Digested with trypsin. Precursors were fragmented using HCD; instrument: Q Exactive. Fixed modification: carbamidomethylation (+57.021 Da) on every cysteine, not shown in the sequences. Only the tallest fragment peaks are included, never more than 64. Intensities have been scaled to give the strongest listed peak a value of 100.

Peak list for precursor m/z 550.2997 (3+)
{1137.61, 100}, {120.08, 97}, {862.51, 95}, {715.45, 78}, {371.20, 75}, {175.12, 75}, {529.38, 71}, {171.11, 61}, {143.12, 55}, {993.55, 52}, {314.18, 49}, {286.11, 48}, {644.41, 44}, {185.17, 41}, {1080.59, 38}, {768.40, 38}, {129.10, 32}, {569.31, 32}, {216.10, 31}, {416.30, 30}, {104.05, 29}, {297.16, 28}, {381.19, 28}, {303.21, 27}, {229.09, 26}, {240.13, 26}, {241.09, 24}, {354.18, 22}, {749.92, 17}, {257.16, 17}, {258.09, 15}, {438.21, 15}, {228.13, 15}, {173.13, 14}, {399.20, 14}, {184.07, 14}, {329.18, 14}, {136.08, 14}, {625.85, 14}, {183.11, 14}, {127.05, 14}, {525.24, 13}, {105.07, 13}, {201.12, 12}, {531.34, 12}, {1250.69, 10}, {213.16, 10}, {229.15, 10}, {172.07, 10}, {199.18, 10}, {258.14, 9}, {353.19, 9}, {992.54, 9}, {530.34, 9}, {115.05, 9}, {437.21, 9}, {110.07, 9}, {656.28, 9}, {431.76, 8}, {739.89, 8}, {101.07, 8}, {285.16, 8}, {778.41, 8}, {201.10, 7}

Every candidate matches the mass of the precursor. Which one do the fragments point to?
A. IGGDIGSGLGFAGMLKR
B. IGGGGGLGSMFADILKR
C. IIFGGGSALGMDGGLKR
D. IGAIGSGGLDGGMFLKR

Result: B, IGGGGGLGSMFADILKR.

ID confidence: 0.99
Fragment assignments: 104.05 [Imm-M], 115.05 [internal-GG], 120.08 [Imm-F], 143.12 [a2], 171.11 [b2], 172.07 [internal-GGG], 175.12 [y1], 228.13 [b3], 229.09 [internal-GGGG], 240.13 [internal-LGS-H2O], 257.16 [a4], 258.14 [internal-LGS], 285.16 [b4], 303.21 [y2], 371.20 [a6], 381.19 [b6-H2O], 399.20 [b6], 416.30 [y3], 431.76 [y7^2+], 529.38 [y4], 569.31 [b8], 625.85 [y11^2+], 644.41 [y5], 715.45 [y6], 739.89 [y15^2+], 768.40 [y16^2+], 862.51 [y7], 993.55 [y8], 1080.59 [y9], 1137.61 [y10], 1250.69 [y11]